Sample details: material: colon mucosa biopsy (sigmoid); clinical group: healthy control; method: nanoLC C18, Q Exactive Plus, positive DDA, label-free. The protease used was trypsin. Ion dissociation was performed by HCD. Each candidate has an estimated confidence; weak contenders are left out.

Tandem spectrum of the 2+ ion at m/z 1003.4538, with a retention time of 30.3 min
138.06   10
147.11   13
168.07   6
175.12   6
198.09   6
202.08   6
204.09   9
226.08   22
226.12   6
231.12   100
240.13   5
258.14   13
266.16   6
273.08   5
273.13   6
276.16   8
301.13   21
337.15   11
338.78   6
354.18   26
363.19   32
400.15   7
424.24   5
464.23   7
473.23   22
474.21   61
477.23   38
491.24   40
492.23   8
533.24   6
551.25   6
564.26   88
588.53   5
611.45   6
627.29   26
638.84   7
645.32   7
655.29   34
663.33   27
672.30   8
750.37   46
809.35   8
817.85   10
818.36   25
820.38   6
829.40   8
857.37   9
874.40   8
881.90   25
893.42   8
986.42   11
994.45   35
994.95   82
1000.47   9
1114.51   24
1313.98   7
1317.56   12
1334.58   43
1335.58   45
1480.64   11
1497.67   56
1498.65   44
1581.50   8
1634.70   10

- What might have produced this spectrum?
  QDKHYGYNSYSVSNSEK [99%]

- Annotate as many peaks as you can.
  y_1+ 147.11
NS internal 202.08
b_2-H2O+ 226.08
y_2-H2O+ 258.14
KH internal 266.16
HY-CO internal 273.13
y_2+ 276.16
HY internal 301.13
b_3-H2O+ 354.18
y_3+ 363.19
y_4+ 477.23
b_4-H2O+ 491.24
y_5+ 564.26
y_6-H2O+ 645.32
b_5-NH3+ 655.29
y_6+ 663.33
b_5+ 672.30
y_7+ 750.37
y_14-NH3++ 809.35
y_14++ 817.85
b_15-NH3++ 857.37
b_7-H2O+ 874.40
y_15++ 881.90
prec-H2O++ 994.45
prec-NH3++ 994.95
y_9+ 1000.47
y_10+ 1114.51
y_12-NH3+ 1317.56
y_12+ 1334.58
y_12+ iso1 1335.58
y_13-NH3+ 1480.64
y_13+ 1497.67
y_14+ 1634.70

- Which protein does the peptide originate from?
  Cathepsin B (CTSB, P07858), residues 221 to 237.

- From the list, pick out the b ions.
  b5.